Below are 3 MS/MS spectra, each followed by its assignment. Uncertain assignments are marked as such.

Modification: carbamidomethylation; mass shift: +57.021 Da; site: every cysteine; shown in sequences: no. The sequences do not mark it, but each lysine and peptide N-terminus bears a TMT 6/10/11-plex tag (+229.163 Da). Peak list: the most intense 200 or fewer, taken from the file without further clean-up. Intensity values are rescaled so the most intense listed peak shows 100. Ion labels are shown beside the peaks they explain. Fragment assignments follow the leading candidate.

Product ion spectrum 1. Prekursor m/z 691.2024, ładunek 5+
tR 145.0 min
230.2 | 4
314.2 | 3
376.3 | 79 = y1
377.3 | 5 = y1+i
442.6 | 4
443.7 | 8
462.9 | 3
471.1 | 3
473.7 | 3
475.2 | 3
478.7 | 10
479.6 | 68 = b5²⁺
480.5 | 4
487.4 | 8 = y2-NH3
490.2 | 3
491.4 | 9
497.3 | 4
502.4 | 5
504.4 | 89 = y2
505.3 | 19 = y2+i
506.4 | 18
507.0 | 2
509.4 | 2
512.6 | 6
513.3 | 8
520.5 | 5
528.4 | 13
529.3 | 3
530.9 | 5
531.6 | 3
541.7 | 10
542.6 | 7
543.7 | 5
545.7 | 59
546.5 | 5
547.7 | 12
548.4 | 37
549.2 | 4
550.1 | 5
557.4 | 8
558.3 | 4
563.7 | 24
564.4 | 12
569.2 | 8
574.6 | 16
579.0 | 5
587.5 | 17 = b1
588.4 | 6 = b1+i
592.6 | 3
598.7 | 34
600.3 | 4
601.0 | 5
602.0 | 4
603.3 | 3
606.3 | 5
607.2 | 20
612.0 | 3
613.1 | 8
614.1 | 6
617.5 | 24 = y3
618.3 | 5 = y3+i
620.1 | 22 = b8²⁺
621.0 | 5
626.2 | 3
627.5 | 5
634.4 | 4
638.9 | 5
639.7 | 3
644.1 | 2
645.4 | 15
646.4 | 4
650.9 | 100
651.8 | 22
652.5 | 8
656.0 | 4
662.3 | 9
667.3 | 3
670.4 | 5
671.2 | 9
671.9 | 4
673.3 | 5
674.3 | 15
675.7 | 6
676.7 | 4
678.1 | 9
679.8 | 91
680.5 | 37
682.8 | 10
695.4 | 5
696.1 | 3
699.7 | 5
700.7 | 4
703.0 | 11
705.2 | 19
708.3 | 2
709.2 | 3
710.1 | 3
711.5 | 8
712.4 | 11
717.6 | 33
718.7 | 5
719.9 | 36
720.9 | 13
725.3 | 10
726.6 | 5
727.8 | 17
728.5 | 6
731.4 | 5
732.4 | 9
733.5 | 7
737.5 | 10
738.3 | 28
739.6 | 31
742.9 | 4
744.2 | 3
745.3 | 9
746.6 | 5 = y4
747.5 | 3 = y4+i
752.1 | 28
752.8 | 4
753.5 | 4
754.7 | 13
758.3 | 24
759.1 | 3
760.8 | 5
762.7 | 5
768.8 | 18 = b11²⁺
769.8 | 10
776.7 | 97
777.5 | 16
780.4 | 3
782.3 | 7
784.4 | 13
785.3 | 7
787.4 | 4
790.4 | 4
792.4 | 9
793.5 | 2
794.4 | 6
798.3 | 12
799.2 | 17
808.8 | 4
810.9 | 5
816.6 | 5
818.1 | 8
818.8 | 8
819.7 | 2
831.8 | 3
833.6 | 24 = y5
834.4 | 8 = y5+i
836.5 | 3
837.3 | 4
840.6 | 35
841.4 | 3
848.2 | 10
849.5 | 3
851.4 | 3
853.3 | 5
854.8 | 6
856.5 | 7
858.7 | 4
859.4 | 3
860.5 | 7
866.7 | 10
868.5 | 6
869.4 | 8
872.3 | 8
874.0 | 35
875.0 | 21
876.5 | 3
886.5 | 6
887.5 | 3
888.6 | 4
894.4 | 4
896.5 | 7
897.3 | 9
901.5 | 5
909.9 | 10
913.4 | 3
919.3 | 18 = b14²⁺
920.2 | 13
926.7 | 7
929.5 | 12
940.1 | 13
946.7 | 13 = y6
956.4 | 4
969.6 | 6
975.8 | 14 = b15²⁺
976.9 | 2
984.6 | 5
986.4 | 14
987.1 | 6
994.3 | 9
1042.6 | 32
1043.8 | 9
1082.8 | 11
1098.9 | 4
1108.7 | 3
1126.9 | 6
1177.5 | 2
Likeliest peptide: KEGLAPPSPSLVSDLLSELNISEIQK - confident

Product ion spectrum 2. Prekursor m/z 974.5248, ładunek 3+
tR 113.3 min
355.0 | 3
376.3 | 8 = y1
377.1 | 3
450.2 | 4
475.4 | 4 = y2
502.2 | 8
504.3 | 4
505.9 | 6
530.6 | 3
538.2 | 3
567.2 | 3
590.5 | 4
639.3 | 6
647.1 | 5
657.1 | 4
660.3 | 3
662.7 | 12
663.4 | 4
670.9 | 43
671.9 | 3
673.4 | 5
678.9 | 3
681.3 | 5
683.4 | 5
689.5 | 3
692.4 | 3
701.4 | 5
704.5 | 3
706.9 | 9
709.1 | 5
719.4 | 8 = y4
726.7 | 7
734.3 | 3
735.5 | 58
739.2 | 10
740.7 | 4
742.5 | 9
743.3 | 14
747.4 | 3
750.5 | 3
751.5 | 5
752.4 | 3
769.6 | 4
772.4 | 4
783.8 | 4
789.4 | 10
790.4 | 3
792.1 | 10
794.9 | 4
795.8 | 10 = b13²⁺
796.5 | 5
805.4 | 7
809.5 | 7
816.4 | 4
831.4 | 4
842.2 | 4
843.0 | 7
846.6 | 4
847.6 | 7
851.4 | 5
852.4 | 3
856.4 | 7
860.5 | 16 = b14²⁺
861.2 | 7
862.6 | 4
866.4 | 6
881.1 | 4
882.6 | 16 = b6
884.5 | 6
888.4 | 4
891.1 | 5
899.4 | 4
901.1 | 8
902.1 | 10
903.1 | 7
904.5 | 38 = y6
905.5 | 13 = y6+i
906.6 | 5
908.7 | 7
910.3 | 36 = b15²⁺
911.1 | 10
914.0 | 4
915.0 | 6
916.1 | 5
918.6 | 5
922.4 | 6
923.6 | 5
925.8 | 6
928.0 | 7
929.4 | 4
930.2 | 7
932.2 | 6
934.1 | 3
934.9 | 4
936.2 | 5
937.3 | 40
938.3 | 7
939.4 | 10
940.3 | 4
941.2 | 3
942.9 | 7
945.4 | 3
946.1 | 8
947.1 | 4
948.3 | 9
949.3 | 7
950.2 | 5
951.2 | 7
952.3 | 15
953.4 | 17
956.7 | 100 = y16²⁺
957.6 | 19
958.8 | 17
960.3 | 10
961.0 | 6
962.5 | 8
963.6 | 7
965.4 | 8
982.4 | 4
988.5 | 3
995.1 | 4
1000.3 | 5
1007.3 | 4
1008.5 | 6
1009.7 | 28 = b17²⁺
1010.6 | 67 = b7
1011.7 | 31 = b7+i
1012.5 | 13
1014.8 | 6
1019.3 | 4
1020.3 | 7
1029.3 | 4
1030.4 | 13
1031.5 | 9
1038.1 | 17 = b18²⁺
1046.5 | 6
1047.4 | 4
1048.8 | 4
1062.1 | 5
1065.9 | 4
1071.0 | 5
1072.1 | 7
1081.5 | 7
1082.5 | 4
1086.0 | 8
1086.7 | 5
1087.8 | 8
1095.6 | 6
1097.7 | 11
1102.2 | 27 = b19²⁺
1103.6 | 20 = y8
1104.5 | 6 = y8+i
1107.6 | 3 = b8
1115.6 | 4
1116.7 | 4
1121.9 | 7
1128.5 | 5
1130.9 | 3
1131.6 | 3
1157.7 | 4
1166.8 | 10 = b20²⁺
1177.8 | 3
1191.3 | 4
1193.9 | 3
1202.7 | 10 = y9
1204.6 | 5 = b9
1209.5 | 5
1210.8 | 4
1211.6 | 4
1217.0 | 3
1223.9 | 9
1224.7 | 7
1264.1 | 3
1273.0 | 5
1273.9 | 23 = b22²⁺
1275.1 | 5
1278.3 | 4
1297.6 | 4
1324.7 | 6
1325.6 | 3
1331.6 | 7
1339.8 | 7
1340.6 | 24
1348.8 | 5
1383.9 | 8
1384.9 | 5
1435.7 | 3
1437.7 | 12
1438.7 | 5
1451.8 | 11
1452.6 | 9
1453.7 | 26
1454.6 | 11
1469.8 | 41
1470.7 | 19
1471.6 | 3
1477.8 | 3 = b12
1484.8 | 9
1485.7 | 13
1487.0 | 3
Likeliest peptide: TTHLSIQPPSADLEVQAGQEDVK - confident

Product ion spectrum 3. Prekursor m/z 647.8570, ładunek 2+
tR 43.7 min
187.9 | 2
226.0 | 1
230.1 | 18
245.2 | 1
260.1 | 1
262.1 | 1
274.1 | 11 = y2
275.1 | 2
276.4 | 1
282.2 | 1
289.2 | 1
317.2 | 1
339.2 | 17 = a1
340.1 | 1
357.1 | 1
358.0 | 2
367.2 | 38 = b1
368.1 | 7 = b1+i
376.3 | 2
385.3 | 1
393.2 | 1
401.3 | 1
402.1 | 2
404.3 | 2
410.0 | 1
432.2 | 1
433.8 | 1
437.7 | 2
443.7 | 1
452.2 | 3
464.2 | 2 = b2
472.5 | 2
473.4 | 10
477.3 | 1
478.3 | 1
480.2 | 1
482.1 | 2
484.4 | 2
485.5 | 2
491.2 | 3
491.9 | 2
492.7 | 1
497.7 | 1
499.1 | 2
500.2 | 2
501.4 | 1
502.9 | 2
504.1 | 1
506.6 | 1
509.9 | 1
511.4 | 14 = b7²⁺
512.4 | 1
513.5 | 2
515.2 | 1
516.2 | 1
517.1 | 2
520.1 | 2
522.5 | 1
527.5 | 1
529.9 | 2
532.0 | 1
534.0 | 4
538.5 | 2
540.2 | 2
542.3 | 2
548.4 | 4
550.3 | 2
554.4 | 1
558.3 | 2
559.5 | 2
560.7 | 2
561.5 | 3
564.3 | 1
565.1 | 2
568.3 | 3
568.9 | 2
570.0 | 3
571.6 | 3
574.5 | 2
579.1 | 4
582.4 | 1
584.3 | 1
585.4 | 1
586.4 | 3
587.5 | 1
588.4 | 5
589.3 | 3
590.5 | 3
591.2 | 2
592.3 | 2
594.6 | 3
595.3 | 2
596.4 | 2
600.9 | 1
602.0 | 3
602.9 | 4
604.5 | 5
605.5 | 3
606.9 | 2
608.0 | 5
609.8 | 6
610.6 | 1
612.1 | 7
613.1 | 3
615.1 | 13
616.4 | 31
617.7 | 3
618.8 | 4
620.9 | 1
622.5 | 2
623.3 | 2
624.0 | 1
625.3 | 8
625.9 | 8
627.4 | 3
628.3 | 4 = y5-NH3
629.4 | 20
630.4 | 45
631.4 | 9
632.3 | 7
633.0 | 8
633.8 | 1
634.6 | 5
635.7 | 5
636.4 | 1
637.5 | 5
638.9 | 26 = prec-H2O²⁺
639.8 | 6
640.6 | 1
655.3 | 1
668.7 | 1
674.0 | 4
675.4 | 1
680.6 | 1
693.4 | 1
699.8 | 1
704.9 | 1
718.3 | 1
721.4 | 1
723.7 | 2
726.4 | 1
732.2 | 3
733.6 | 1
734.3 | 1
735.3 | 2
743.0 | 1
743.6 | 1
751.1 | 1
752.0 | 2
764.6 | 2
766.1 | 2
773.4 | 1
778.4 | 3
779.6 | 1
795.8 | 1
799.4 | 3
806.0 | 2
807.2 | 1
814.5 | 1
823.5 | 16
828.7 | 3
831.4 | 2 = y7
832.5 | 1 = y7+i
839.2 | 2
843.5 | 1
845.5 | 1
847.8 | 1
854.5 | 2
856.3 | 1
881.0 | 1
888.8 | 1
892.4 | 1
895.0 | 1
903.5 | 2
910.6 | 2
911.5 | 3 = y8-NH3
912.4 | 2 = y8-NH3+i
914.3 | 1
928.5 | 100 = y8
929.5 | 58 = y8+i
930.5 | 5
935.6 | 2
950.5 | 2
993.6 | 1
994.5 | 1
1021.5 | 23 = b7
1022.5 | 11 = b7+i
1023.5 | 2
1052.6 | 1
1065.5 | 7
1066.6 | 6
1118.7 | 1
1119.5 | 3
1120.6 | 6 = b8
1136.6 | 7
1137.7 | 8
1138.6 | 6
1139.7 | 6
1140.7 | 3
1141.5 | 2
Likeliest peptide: HPSVNQEVR - likely

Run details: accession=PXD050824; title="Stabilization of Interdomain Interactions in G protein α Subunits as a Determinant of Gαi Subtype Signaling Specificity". The sample material stems from Homo sapiens. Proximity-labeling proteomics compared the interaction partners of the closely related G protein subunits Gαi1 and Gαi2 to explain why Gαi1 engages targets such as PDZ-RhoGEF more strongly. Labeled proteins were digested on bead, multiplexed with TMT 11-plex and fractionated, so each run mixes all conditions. For digestion, trypsin was used. Precursors were fragmented using CID; instrument: Orbitrap Fusion. Fragment m/z values are accurate only to about 0.5.